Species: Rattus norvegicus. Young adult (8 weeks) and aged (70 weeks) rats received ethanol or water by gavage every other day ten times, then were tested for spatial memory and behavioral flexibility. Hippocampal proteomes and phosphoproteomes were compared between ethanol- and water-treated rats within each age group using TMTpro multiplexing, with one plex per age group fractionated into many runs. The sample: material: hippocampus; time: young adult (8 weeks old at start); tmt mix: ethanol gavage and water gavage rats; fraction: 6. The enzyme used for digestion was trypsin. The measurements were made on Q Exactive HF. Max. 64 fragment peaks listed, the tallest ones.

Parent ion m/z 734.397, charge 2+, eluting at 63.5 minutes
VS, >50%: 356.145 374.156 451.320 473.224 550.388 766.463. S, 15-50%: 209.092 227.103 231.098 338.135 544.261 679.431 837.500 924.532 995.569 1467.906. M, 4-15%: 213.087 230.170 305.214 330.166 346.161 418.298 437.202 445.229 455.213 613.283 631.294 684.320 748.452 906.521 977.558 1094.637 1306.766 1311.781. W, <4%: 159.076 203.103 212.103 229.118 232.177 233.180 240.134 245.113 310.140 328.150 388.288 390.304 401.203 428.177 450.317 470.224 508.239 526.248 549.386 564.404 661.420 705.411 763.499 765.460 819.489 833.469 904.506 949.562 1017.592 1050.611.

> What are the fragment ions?
451.320 y1 +K(tmtpro) | 550.388 y2 +V | 679.431 y3 +E | 766.463 y4 +S | 837.500 y5 +A | 924.532 y6 +S | 995.569 y7 +A | 1094.637 y8 +V | 245.113 b2 +(ac)-TT | 374.156 b3 +E | 473.224 b4 +V | 544.261 b5 +A | 631.294 b6 +S | 661.420 y3-H2O | 748.452 y4-H2O | 819.489 y5-H2O | 906.521 y6-H2O | 977.558 y7-H2O | 227.103 b2-H2O | 356.145 b3-H2O | 455.213 b4-H2O | 526.248 b5-H2O | 613.283 b6-H2O | 684.320 b7-H2O | 346.161 a3 | 445.229 a4 | 159.076 int. AS | 203.103 int. TE-CO | 213.087 int. TE-H2O | 229.118 int. EV | 231.098 int. TE | 330.166 int. TEV | 401.203 int. TEVA | 305.214 whole tag

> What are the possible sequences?
(ac)-TTEVASASEVK(tmtpro)
Match confidence: high, 99%
Next best: none
Likely also present: (tmtpro)-ITADQALK(tmtpro) [z=2] - 564.404 y2 | 705.411 b4 | 763.499 y4 | 833.469 b5 | 904.506 b6 | 949.562 y6 | 1017.592 b7 | 1050.611 y7